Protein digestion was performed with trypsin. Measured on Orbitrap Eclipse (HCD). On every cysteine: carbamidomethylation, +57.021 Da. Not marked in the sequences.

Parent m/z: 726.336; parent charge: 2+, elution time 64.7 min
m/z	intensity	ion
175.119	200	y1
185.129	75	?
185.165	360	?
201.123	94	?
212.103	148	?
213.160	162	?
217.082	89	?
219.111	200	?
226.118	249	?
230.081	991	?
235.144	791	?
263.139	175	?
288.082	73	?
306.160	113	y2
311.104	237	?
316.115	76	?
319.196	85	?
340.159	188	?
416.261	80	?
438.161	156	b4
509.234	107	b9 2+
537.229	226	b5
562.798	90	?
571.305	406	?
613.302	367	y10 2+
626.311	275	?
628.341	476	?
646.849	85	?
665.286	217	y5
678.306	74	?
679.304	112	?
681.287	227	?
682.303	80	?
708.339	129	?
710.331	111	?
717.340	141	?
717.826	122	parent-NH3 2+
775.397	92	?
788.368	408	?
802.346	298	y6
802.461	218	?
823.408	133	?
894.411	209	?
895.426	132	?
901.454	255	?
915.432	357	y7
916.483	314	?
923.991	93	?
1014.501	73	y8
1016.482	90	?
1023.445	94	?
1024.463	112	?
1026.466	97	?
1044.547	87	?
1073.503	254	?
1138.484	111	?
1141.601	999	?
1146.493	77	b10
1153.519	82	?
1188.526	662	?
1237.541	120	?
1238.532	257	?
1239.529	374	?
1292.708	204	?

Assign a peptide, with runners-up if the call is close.
[Gln->pyro-Glu]-QDPNVLHTEEMR
Posterior probability: 90%
Apparently also in the isolation window: YVDGDLCPDQIR (2+, m/z 725.83): b2 (263.139), y3 (416.261), y5 (628.341), y6 (788.368), y7 (901.454), y8 (1016.482), y9 (1073.503), y10 (1188.526)